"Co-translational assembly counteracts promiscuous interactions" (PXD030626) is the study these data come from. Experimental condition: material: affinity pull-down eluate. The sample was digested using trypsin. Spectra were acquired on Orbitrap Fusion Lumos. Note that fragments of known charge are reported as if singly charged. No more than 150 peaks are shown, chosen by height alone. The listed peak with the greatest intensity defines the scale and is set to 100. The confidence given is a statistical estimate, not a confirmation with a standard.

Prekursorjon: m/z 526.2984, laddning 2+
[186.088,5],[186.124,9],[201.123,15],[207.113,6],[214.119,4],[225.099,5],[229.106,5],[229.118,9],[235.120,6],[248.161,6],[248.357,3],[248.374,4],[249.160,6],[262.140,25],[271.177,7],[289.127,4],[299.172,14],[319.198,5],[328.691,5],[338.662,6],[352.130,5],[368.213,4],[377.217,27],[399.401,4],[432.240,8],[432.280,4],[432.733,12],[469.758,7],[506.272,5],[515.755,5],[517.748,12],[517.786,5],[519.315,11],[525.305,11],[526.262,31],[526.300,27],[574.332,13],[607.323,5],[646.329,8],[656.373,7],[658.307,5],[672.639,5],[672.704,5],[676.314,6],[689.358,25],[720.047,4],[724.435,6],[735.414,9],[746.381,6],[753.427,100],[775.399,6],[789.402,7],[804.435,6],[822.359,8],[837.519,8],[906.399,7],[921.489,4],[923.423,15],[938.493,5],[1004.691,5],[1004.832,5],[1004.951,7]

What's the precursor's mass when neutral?
Mass (neutral) 1050.582 Da, computed as (m/z − 1.00728) × 2.

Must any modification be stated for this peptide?
No, nothing to report.

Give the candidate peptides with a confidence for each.
LGQPHSLATK
Confidence in the match: confident
Competing matches: none close

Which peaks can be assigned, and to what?
248.161 y2; 319.198 y3; 432.280 y4; 519.315 y5; 656.373 y6; 328.691 y6 2+; 753.427 y7; 377.217 y7 2+; 469.758 y9 2+; 299.172 b3; 804.435 b8; 735.414 y7-H2O; 368.213 y7-H2O 2+; 432.240 y8-H2O 2+; 432.733 y8-NH3 2+; 271.177 a3; 517.786 p-NH3 2+; 526.300 p 2+; 186.088 internal-GQ; 201.123 internal-SL; 225.099 internal-HS; 235.120 internal-PH; 506.272 internal-PHSLA; 607.323 internal-PHSLAT

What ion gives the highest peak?
Peak at m/z 753.427, assigned y7: the last 7 residues (PHSLATK), charge 1+.

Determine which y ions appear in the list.
y2, y3, y4, y5, y6, y7 and y9.

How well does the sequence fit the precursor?
Against the calculated m/z of 526.2984, the error is +0.1 ppm.